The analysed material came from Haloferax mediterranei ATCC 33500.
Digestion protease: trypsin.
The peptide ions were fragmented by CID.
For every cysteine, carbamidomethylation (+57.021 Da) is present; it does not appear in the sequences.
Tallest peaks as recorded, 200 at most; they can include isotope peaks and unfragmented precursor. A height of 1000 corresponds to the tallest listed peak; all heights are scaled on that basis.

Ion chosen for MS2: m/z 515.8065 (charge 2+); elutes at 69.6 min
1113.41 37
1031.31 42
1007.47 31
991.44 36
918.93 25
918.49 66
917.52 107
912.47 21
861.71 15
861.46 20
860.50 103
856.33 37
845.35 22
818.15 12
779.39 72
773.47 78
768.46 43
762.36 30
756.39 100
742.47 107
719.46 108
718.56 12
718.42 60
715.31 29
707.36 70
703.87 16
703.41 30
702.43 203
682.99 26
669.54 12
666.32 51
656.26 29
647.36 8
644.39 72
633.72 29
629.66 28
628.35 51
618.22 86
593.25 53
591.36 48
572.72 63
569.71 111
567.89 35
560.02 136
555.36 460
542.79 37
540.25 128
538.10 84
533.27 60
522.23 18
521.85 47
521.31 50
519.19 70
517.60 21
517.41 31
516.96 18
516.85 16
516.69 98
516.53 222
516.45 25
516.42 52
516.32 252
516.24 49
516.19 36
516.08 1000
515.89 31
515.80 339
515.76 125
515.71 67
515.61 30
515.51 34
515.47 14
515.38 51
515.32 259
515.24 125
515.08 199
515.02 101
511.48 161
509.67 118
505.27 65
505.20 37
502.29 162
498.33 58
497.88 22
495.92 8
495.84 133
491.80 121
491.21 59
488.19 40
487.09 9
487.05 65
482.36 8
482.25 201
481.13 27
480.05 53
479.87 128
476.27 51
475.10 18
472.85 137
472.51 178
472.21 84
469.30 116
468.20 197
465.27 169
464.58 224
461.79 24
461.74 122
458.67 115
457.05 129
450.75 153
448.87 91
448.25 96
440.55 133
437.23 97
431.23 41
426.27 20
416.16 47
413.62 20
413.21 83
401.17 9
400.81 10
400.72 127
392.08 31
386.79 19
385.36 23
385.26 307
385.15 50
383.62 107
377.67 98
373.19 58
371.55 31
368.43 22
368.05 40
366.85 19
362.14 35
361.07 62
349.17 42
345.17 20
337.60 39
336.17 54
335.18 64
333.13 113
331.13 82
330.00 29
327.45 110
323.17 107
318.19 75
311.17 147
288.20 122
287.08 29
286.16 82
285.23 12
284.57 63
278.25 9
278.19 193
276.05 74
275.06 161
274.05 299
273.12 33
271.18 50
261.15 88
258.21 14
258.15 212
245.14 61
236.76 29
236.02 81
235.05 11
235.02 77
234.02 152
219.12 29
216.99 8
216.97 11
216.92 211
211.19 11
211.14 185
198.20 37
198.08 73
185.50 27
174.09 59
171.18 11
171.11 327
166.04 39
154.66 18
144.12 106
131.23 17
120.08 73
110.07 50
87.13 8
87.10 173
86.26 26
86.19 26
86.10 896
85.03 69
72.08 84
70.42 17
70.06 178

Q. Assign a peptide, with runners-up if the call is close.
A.
#1 IGSAFGIPIR (0.99)

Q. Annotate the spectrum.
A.
ion	m/z
immonium P	70.06
immonium L/I	86.10
immonium L/I M+1	87.10
immonium F	120.08
b2	171.11
b3	258.15
y2-NH3	271.18
y5++	278.19
y2	288.20
b4-H2O	311.17
y3	385.26
y9-NH3++	450.75
y4	498.33
a6	505.27
p++	515.80
b6	533.27
y5	555.36
b7-H2O	628.35
y6	702.43
y7	773.47
y8	860.50
y9	917.52